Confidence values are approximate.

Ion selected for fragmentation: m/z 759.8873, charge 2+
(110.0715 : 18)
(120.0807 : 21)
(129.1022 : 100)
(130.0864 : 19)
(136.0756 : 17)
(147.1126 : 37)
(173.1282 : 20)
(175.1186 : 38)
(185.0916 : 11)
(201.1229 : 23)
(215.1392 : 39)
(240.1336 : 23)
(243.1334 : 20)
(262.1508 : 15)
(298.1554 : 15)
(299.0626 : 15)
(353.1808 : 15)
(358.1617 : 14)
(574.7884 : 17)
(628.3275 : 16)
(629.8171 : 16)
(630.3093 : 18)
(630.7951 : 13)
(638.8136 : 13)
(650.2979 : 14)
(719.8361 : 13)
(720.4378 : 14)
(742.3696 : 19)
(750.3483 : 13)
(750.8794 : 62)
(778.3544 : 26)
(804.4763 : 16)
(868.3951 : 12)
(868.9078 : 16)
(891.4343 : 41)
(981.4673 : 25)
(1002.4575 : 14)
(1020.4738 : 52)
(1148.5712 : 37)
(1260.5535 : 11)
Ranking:
#1 ELQKELQEQMSR (90%)
Modifications: none; Formula: C62H107N19O23S; Precursor error: +6.1 ppm; Explained intensity: 48%; Cleavages seen: 8 of 11; Neutral mass: 1517.760 Da
Ion assignments: 175.1186 -> y1 | 262.1508 -> y2 | 650.2979 -> y5 | 778.3544 -> y6 | 891.4343 -> y7 | 1020.4738 -> y8 | 1148.5712 -> y9 | 574.7884 -> y9++ | 638.8136 -> y10++ | 243.1334 -> b2 | 628.3275 -> b5 | 1002.4575 -> y8-H2O | 629.8171 -> y10-H2O++ | 630.3093 -> y10-NH3++ | 353.1808 -> b3-H2O | 215.1392 -> a2 | 750.8794 -> parent-H2O++

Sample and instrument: Organisms in this study: Homo sapiens and Mus musculus. Protein cleavage by trypsin. MS/MS acquired on Q Exactive.